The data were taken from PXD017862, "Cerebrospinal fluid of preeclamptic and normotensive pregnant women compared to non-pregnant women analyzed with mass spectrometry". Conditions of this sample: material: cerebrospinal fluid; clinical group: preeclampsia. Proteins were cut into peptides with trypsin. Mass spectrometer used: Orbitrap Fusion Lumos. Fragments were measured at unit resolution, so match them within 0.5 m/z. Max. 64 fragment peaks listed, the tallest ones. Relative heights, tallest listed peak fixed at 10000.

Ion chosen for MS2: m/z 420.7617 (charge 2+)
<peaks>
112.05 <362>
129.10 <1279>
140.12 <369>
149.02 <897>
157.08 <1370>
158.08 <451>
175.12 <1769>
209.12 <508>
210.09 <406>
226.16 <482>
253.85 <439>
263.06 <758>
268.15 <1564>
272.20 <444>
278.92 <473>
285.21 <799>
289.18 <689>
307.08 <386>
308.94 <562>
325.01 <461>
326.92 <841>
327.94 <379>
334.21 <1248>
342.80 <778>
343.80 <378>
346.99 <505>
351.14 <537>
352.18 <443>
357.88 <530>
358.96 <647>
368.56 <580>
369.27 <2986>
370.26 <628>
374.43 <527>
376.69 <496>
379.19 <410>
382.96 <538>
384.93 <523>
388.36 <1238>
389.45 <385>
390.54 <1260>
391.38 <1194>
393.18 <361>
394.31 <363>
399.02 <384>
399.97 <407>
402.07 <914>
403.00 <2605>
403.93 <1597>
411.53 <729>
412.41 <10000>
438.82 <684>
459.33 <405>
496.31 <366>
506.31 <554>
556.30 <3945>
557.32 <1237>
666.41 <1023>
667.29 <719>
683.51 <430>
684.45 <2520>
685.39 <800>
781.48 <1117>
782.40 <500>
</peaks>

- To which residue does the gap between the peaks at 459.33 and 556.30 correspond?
  The gap comes to 96.97. The residue that fits is proline (P), residue mass 97.05.

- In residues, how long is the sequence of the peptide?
  Its length is 8 residues.

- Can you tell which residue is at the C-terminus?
  Arginine (R)

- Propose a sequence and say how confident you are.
    RKPGIGGR - 0.99

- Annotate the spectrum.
  129.10 a1, 157.08 y1-18, 175.12 y1, 268.15 b2-17, 272.20 y3-17, 285.21 b2, 289.18 y3, 459.33 y5, 556.30 y6, 557.32 y6 iso1, 666.41 b7, 684.45 y7, 685.39 y7 iso1

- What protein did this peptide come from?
  CD99 antigen-like protein 2 (CD99L2, Q8TCZ2), residues 85 to 92.

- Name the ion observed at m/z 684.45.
  Peak at m/z 684.45, assigned y7: the last 7 residues (KPGIGGR), charge 1+.

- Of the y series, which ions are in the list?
  y1, y3, y5, y6 and y7.